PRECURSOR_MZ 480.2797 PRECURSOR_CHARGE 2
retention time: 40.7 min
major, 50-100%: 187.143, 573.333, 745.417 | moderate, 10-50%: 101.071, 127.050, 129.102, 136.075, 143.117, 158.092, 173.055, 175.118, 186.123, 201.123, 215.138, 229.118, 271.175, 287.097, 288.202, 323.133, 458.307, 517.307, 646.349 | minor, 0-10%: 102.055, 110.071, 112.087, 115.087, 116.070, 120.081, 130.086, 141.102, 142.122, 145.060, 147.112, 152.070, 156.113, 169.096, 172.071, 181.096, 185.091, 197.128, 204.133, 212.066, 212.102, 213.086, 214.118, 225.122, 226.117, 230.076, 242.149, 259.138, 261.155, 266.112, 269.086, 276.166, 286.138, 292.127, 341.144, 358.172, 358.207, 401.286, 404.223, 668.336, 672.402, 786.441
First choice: TIVELQTR 99%
Modifications: none
Elemental formula: C41H74N12O14
Monoisotopic mass: 958.5447 Da
Precursor mass error: +0.1 ppm
Share of listed intensity explained: 40%
Bonds covered: 6 of 7
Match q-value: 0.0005
Protein: Carboxylic ester hydrolase (Bma-ace-3, A0A0H5S7R0)
Location: 27-34
Species: Brugia malayi
Neutral mass: 958.545 Da
Identified fragments:
  187.143 a2+
  745.417 y6+
  175.118 y1+
  215.138 b2+
  101.071 Q immonium
  517.307 y4+
  646.349 y5+
  158.092 y1-NH3+
  404.223 y3+
  197.128 b2-H2O+
  102.055 E immonium
  276.166 y2+
  259.138 y2-NH3+
  112.087 R-NH3 immonium

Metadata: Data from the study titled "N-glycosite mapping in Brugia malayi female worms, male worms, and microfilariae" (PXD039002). The biological material was derived from Brugia malayi. The digestion used trypsin. Data were collected with HCD fragmentation on Q Exactive.